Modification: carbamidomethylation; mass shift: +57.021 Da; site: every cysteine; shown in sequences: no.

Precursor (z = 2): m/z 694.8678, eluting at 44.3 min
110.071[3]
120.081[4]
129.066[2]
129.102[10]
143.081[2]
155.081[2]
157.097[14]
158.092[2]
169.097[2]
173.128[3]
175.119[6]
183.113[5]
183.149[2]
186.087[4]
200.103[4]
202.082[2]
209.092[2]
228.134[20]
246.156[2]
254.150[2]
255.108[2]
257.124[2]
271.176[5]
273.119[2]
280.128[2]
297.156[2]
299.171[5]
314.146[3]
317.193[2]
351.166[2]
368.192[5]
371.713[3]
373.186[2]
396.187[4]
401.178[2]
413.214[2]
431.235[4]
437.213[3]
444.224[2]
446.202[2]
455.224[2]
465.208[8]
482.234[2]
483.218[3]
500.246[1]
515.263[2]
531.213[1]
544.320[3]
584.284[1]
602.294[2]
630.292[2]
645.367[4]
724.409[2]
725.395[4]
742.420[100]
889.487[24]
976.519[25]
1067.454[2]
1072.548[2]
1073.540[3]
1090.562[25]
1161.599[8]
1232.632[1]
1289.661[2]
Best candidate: VGAANSFPTLNAAR [confident]
Modified residues: none
Elemental formula: C60H97N19O19
Mass error: +0.2 ppm
Explained intensity: 85%
Residues the ladder does not order: none
Annotation:
110.071[3] unassigned
120.081[4] imm F
129.066[2] int(GA)
129.102[10] a2
143.081[2] int(AA)
155.081[2] unassigned
157.097[14] b2
158.092[2] y1-NH3
169.097[2] unassigned
173.128[3] unassigned
175.119[6] y1
183.113[5] unassigned
183.149[2] unassigned
186.087[4] int(AN)
200.103[4] int(GAA)
202.082[2] int(NS)
209.092[2] unassigned
228.134[20] b3
246.156[2] y2
254.150[2] unassigned
255.108[2] int(ANS-H2O)
257.124[2] int(AAN)
271.176[5] a4
273.119[2] int(ANS)
280.128[2] unassigned
297.156[2] unassigned
299.171[5] b4
314.146[3] int(GAAN)
317.193[2] y3
351.166[2] unassigned
368.192[5] unassigned
371.713[3] y7++
373.186[2] unassigned
396.187[4] b5-NH3
401.178[2] unassigned
413.214[2] b5
431.235[4] y4
437.213[3] unassigned
444.224[2] unassigned
446.202[2] int(NSFP)
455.224[2] unassigned
465.208[8] unassigned
482.234[2] b6-H2O
483.218[3] b6-NH3
500.246[1] b6
515.263[2] unassigned
531.213[1] unassigned
544.320[3] y5
584.284[1] unassigned
602.294[2] unassigned
630.292[2] b7-NH3
645.367[4] y6
724.409[2] y7-H2O
725.395[4] y7-NH3
742.420[100] y7
889.487[24] y8
976.519[25] y9
1067.454[2] unassigned
1072.548[2] b11
1073.540[3] y10-NH3
1090.562[25] y10
1161.599[8] y11
1232.632[1] y12
1289.661[2] y13

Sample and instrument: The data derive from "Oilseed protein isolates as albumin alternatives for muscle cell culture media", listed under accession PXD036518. The study tests bulk oilseed protein isolates from rapeseed, cottonseed and soybean as cheap replacements for recombinant albumin in serum-free media for bovine muscle stem cells. The isolates were characterized by shotgun proteomics to relate their protein composition to their function in culture. The sample: organism: Brassica napus; material: rapeseed protein isolate; extract: alkaline extraction, acid precipitation, soluble at pH 7.2, ultrafiltration 3 kDa. For digestion, trypsin was used. Peptides were fragmented with HCD and the spectra were recorded on Orbitrap Exploris 480.